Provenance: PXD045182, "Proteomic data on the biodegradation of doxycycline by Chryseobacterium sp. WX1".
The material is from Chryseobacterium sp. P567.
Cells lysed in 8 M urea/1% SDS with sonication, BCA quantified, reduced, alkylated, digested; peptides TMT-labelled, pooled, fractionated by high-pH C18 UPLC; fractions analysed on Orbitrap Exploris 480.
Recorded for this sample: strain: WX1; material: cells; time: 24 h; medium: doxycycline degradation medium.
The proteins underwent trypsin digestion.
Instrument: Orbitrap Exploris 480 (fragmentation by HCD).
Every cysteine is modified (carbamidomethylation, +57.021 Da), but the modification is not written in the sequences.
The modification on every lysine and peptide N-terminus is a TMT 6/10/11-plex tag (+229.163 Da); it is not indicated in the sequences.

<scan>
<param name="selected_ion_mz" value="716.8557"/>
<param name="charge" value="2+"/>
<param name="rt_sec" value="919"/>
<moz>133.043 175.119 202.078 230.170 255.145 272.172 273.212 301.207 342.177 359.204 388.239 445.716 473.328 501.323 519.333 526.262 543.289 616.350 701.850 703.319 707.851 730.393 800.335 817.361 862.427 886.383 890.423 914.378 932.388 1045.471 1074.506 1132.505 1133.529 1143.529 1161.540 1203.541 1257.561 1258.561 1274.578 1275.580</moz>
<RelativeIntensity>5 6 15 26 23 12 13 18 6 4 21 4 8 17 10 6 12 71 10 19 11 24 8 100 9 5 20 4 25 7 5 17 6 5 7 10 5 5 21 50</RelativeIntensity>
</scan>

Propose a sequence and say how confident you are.
ASLN[Deamidated]NCPSSPR, probability 0.99

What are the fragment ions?
ion	m/z
y1	175.12
y2	272.17
y3	359.20
y5	543.29
y6	703.32
y7	817.36
y8	932.39
y9	1045.47
y10	1132.51
b1	301.21
b2	388.24
b3	501.32
b4	616.35
b5	730.39
b6	890.42
b8	1074.51
b9	1161.54
y2-NH3	255.15
y3-NH3	342.18
y5-NH3	526.26
y7-NH3	800.34
y8-H2O	914.38
b9-H2O	1143.53
a1	273.21
a3	473.33
a6	862.43
precursor-H2O++	707.85
C(cam) immonium	133.04
cleaved tag	230.17